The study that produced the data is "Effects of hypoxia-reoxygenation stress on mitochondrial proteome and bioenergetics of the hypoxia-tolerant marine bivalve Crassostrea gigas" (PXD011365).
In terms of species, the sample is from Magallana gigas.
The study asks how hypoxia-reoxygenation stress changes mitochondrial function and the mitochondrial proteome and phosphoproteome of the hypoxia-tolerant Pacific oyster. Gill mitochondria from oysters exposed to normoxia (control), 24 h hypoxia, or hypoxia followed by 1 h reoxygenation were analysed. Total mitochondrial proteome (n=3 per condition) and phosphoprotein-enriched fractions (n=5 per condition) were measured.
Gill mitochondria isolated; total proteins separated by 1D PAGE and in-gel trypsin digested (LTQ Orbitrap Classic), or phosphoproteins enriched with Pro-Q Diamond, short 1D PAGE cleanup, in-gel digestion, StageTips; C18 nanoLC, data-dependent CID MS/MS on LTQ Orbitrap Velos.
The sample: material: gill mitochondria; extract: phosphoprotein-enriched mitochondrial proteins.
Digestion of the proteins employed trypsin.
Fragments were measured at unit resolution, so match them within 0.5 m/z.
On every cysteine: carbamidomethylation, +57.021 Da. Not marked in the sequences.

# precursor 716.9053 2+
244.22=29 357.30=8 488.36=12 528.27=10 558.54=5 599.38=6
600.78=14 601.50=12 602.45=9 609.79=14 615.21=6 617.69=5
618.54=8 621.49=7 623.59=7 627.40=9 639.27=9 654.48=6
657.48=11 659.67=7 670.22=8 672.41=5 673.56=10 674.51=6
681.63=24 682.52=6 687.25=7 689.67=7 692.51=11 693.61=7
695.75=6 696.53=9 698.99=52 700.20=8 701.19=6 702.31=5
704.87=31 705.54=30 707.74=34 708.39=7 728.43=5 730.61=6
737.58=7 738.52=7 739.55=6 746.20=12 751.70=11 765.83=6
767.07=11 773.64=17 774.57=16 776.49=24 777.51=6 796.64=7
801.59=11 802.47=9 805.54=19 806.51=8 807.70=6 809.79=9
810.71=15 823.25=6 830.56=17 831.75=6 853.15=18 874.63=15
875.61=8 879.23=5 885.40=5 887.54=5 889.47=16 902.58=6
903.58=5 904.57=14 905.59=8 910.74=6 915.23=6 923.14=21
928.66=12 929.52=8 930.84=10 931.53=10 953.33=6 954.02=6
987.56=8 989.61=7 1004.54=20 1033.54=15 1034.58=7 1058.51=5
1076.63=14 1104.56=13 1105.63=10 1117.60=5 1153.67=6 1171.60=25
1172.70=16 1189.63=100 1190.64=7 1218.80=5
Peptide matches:
#1 LTTLDLASNFIPK [0.99]
Mods: none
Elemental formula: C66H109N15O20
Calculated mass: 1431.7973 Da
Residues the ladder does not order: L1-T2, P12-K13
Marked peaks:
244.22 → y2
357.30 → y3
618.54 → y5
705.54 → y6
776.49 → y7
889.47 → y8
1004.54 → y9
1117.60 → y10
1218.80 → y11
657.48 → b6
728.43 → b7
929.52 → b9
1076.63 → b10
1189.63 → b11
987.56 → y9-NH3
1058.51 → b10-H2O
1171.60 → b11-H2O
707.74 → parent-H2O 2+
777.51 → y7 isotope
1190.64 → b11 isotope